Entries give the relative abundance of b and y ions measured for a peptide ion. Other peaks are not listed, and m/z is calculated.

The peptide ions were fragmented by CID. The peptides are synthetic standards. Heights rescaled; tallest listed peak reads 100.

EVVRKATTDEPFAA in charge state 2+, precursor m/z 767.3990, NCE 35
1226.638 / 1% b11; 1206.611 / 2% y11; 1129.585 / 80% b10; 1050.510 / 3% y10; 1000.542 / 69% b9; 922.415 / 3% y9; 885.515 / 7% b8; 851.378 / 7% y8
784.468 / 10% b7; 750.330 / 22% y7; 722.875 / 100% b13^2+; 702.878 / 7% y13^2+; 687.357 / 41% b12^2+; 683.420 / 18% b6; 653.344 / 9% y12^2+; 649.283 / 13% y6
613.822 / 12% b11^2+; 612.383 / 12% b5; 603.809 / 5% y11^2+; 565.296 / 10% b10^2+; 534.256 / 15% y5; 525.759 / 3% y10^2+; 500.775 / 6% b9^2+; 484.288 / 7% b4
443.261 / 1% b8^2+; 405.213 / 30% y4; 392.737 / 1% b7^2+; 328.187 / 6% b3; 308.160 / 4% y3

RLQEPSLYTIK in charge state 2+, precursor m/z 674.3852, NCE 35
1201.658 / 76% b10; 1191.662 / 8% y10; 1088.573 / 92% b9; 1078.578 / 2% y9; 987.526 / 69% b8; 950.519 / 3% y8; 824.462 / 100% b7; 821.477 / 50% y7
711.378 / 23% b6; 637.392 / 5% y5; 624.346 / 4% b5; 601.332 / 4% b10^2+; 544.790 / 66% b9^2+; 527.294 / 100% b4; 524.308 / 24% y4; 494.267 / 15% b8^2+
412.735 / 3% b7^2+; 398.251 / 14% b3; 361.245 / 27% y3; 270.192 / 3% b2; 260.197 / 22% y2

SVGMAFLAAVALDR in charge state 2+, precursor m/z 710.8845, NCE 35
1246.650 / 6% b13; 1234.661 / 26% y12; 1177.640 / 5% y11; 1131.623 / 17% b12; 1046.599 / 56% y10; 1018.539 / 27% b11; 975.562 / 73% y9; 947.502 / 41% b10
848.433 / 22% b9; 828.494 / 62% y8; 777.396 / 21% b8; 715.410 / 5% y7; 667.368 / 2% y13^2+; 644.373 / 81% y6; 617.834 / 14% y12^2+; 593.275 / 15% b6
589.324 / 3% y11^2+; 573.336 / 74% y5; 523.803 / 1% y10^2+; 474.267 / 100% y4; 446.207 / 14% b5; 403.230 / 47% y3; 375.170 / 8% b4; 290.146 / 17% y2
244.129 / 6% b3

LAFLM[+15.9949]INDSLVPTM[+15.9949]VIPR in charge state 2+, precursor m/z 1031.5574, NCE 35
1790.943 / 7% b16; 1677.859 / 2% b15; 1470.798 / 2% y13; 1357.714 / 6% y12; 1243.672 / 3% y11; 1233.655 / 56% b11; 1134.586 / 7% b10; 1128.645 / 4% y10
1041.613 / 2% y9; 1021.502 / 1% b9; 934.470 / 4% b8; 928.528 / 18% y8; 865.963 / 1% y15^2+; 829.460 / 100% y7; 819.443 / 1% b7; 705.400 / 2% b6
631.360 / 1% y5; 385.256 / 2% y3

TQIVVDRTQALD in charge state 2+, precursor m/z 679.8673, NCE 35
1129.621 / 10% y10; 1112.606 / 12% b10; 1041.569 / 12% b9; 1016.537 / 12% y9; 917.469 / 14% y8; 913.510 / 5% b8; 818.400 / 11% y7; 812.462 / 5% b7
703.373 / 5% y6; 656.361 / 12% b6; 629.344 / 9% y11^2+; 613.349 / 100% b11^2+; 565.314 / 10% y10^2+; 556.807 / 37% b10^2+; 547.272 / 46% y5; 541.334 / 5% b5
521.288 / 7% b9^2+; 459.238 / 2% y8^2+; 457.259 / 3% b8^2+; 446.225 / 3% y4; 442.266 / 7% b4; 343.198 / 6% b3; 318.166 / 4% y3; 247.129 / 5% y2
230.114 / 6% b2

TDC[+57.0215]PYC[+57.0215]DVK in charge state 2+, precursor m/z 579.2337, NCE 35
1011.355 / 7% b8; 941.386 / 23% y7; 912.286 / 5% b7; 797.259 / 4% b6; 781.355 / 73% y6; 684.302 / 3% y5; 637.229 / 2% b5; 528.710 / 2% y8^2+
521.239 / 7% y4; 474.165 / 2% b4; 471.196 / 100% y7^2+; 377.113 / 18% b3; 361.208 / 4% y3; 246.181 / 4% y2; 217.082 / 5% b2

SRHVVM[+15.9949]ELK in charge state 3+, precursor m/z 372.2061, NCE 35
855.414 / 1% b7; 734.412 / 1% y6; 635.343 / 12% y5; 579.336 / 8% b5; 536.275 / 22% y4; 484.753 / 8% b8^2+; 480.268 / 18% b4; 436.239 / 4% y7^2+
428.211 / 100% b7^2+; 389.239 / 1% y3; 381.199 / 21% b3; 363.689 / 29% b6^2+; 318.175 / 8% y5^2+; 290.172 / 16% b5^2+; 260.197 / 45% y2; 244.140 / 4% b2
240.638 / 9% b4^2+; 191.103 / 4% b3^2+; 147.113 / 6% y1; 130.602 / 3% y2^2+

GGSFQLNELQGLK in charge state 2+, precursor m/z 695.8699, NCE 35
1244.627 / 53% b12; 1189.658 / 2% y10; 1131.543 / 4% b11; 1074.521 / 25% b10; 1042.589 / 39% y9; 946.463 / 11% b9; 914.531 / 82% y8; 833.379 / 6% b8
801.446 / 100% y7; 704.336 / 2% b7; 687.404 / 40% y6; 667.359 / 2% y12^2+; 638.848 / 7% y11^2+; 595.332 / 26% y10^2+; 590.293 / 26% b6; 558.361 / 23% y5
521.798 / 5% y9^2+; 477.209 / 10% b5; 445.277 / 20% y4; 349.151 / 4% b4; 317.218 / 26% y3; 260.197 / 2% y2

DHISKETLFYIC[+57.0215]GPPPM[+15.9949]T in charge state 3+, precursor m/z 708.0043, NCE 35
1347.694 / 4% b11; 1234.610 / 2% b10; 1198.527 / 25% y10; 1071.547 / 20% b9; 1051.459 / 7% y9; 1001.974 / 42% b17^2+; 935.460 / 4% y16^2+; 928.456 / 11% b16^2+
924.479 / 7% b8; 888.395 / 13% y8; 879.930 / 38% b15^2+; 878.918 / 5% y15^2+; 835.402 / 4% y14^2+; 831.403 / 25% b14^2+; 811.394 / 9% b7; 782.877 / 44% b13^2+
775.311 / 24% y7; 754.366 / 62% b12^2+; 674.351 / 100% b11^2+; 617.809 / 51% b10^2+; 615.281 / 25% y6; 581.304 / 9% b5; 558.259 / 16% y5; 536.277 / 24% b9^2+
462.743 / 9% b8^2+; 461.206 / 16% y4; 453.209 / 11% b4; 366.177 / 4% b3; 364.154 / 7% y3; 355.677 / 4% b6^2+; 267.101 / 2% y2; 253.093 / 4% b2
227.108 / 4% b4^2+

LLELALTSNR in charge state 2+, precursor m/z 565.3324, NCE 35
1016.573 / 1% y9; 955.546 / 4% b9; 903.489 / 63% y8; 841.503 / 15% b8; 774.447 / 36% y7; 754.471 / 52% b7; 661.363 / 70% y6; 653.423 / 70% b6
590.326 / 91% y5; 540.339 / 67% b5; 508.790 / 3% y9^2+; 477.242 / 100% y4; 469.302 / 30% b4; 452.248 / 12% y8^2+; 376.194 / 75% y3; 356.218 / 28% b3
289.162 / 27% y2; 227.175 / 22% b2; 175.119 / 2% y1

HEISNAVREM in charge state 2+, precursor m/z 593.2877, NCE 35
1048.509 / 33% y9; 919.467 / 100% y8; 806.383 / 55% y7; 751.373 / 7% b7; 719.350 / 10% y6; 652.305 / 7% b6; 605.308 / 7% y5; 581.268 / 5% b5
534.270 / 12% y4; 518.762 / 19% b9^2+; 467.225 / 7% b4; 454.241 / 14% b8^2+; 435.202 / 14% y3; 380.193 / 10% b3; 303.157 / 5% y5^2+; 267.109 / 43% b2